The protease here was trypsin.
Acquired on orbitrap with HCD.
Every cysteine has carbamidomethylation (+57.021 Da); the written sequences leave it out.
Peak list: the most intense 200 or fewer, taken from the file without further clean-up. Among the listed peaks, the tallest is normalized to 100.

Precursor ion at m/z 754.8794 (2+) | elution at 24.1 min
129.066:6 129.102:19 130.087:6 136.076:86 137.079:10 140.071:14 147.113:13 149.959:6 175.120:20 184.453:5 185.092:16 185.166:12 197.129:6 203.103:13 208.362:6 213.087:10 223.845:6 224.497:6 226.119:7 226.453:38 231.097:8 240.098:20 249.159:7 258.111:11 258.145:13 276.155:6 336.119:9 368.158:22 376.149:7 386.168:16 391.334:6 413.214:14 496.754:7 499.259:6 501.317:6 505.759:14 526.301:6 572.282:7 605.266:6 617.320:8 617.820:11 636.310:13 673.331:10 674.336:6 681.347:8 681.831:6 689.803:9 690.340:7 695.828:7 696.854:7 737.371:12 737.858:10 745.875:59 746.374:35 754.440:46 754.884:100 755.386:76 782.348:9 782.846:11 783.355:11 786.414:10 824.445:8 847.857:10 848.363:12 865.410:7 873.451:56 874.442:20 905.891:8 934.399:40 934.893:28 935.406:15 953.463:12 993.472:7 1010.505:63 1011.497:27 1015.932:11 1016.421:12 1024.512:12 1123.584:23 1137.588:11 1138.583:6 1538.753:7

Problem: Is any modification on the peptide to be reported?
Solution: No modifications to list.

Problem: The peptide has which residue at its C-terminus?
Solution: R = arginine.

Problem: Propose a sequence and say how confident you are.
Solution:
* EQQLHSLTYAYR (99%)

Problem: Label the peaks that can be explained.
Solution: 175.120 y1, 572.282 y4, 673.331 y5, 786.414 y6, 873.451 y7, 1010.505 y8, 505.759 y8++, 1123.584 y9, 258.111 b2, 386.168 b3, 499.259 b4, 636.310 b5, 993.472 y8-NH3, 496.754 y8-H2O++, 617.320 y10-H2O++, 617.820 y10-NH3++, 681.347 y11-H2O++, 240.098 b2-H2O, 368.158 b3-H2O, 745.875 parent-H2O++, 754.884 parent++, 136.076 immonium Y, 137.079 immonium Y isotope, 674.336 y5 isotope, 746.374 parent-H2O++ isotope, 755.386 parent++ isotope

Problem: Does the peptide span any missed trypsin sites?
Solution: No missed sites.

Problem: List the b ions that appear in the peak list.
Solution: b2, b3, b4 and b5.

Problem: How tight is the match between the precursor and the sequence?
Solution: Using the theoretical m/z of 754.8782, one obtains an error of +1.5 ppm.